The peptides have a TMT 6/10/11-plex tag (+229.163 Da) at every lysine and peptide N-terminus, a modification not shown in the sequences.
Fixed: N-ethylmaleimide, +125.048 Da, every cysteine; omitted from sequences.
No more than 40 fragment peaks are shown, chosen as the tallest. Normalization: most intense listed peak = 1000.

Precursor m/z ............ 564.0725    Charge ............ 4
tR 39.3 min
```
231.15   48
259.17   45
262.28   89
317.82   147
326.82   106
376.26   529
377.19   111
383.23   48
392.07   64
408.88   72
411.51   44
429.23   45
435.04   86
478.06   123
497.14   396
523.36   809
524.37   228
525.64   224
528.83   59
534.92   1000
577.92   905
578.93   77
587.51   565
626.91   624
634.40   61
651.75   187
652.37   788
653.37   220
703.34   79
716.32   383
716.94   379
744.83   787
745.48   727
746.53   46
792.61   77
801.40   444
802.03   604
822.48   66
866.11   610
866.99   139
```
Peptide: SEEQLKEEGIEFK
Posterior probability: 99%
PTMs: only the fixed ones
Chemical formula: C92[13C]12H168N19[15N]3O32
Precursor error: +4.4 ppm
Share of listed intensity explained: 51%
Bonds covered: 8 of 12
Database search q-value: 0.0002
Species: Mus musculus
Fragment ions:
m/z 262.28: y2^2
m/z 326.82: y3^2
m/z 376.26: y1
m/z 377.19: y1 M+1
m/z 383.23: y4^2
m/z 523.36: y2
m/z 524.37: y2 M+1
m/z 587.51: b6^2
m/z 634.40: y3-18
m/z 651.75: b7^2
m/z 652.37: y3
m/z 653.37: y3 M+1
m/z 703.34: b4
m/z 716.32: b8^2
m/z 744.83: b9^2
m/z 792.61: b10-18^2
m/z 801.40: b10^2
m/z 822.48: y5
m/z 866.11: b11^2

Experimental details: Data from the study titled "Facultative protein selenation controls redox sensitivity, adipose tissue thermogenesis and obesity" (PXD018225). This sample is of Mus musculus origin. The protein sample was treated with trypsin for digestion. Acquired on LTQ Orbitrap Velos with CID. MS2 resolution: low (0.5 m/z tolerance).